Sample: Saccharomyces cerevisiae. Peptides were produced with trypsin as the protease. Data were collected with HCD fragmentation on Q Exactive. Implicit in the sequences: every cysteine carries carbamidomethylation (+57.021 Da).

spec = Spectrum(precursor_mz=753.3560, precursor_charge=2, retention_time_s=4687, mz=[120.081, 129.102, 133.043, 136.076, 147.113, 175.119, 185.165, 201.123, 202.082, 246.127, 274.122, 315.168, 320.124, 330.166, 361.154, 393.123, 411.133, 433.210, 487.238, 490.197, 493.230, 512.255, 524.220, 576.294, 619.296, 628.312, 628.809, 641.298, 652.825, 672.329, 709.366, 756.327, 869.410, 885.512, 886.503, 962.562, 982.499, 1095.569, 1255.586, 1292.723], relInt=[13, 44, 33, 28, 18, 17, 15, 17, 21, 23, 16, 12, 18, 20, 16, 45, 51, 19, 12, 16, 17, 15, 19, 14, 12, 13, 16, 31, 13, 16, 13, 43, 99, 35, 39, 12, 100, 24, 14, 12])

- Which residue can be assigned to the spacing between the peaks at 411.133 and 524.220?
  The gap amounts to 113.087; the matching residue is leucine or isoleucine (L/I) at residue mass 113.084.

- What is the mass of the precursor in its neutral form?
  Neutral mass: 1504.697 Da; formula: (m/z − 1.00728) × 2.

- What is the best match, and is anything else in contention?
  #1 YSCIILDEAHER - 99%

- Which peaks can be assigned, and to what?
  175.12: y1
512.26: y4
641.30: y5
756.33: y6
869.41: y7
982.50: y8
1095.57: y9
1255.59: y10
628.31: y10²⁺
411.13: b3
524.22: b4
393.12: b3-H2O
619.30: b5-H2O
246.13: int(CI-CO)
274.12: int(CI)
361.15: int(SCI)
133.04: immonium C(cam)
136.08: immonium Y
628.81: y10²⁺ 13C

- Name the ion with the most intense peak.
  For m/z 982.499, the assignment is y8: the last 8 residues (ILDEAHER), charge 1+.

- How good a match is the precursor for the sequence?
  Against the calculated m/z of 753.3563, the error is -0.4 ppm.

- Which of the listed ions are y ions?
  y1, y4, y5, y6, y7, y8, y9 and y10.

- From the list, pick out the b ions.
  b3 and b4.